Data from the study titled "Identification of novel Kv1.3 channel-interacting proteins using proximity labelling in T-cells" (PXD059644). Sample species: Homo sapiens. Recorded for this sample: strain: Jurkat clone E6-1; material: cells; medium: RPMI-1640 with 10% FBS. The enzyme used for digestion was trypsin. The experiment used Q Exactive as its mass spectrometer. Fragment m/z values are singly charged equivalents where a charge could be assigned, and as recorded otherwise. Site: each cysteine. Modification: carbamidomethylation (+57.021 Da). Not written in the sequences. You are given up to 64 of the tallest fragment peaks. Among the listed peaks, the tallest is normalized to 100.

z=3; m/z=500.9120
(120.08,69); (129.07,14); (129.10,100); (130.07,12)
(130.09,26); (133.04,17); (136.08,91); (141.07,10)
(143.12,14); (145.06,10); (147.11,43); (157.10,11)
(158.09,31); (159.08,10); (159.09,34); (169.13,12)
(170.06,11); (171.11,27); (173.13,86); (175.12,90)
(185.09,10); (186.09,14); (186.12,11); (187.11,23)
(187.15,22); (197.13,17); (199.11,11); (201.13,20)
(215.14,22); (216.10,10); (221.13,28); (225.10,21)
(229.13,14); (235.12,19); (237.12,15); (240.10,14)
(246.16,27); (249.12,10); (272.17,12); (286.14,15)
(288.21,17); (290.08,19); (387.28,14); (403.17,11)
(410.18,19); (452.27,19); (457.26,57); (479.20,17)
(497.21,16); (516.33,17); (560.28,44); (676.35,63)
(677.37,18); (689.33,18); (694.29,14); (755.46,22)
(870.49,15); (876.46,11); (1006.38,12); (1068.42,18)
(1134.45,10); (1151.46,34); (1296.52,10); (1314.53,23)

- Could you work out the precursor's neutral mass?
  Evaluating 3 × (m/z − 1.00728) gives 1499.714 Da.

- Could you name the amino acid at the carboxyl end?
  That is arginine (R).

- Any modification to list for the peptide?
  The answer is no.

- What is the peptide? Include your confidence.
  HSNASQSLCEIVR [very high]

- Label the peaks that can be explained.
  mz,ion
133.04,imm C(cam)
158.09,y1-NH3
175.12,y1
225.10,b2
240.10,b5-H2O++
387.28,y3
410.18,b4
479.20,b5-H2O
497.21,b5
516.33,y4
676.35,y5
694.29,b7-H2O
876.46,y7

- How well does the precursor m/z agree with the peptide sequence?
  The error is -0.6 ppm relative to the theoretical m/z of 500.9123.

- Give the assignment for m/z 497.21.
  Peak m/z 497.21 -> b5: the first 5 residues (HSNAS), charge 1+.

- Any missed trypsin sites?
  No.

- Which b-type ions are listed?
  b2, b4 and b5.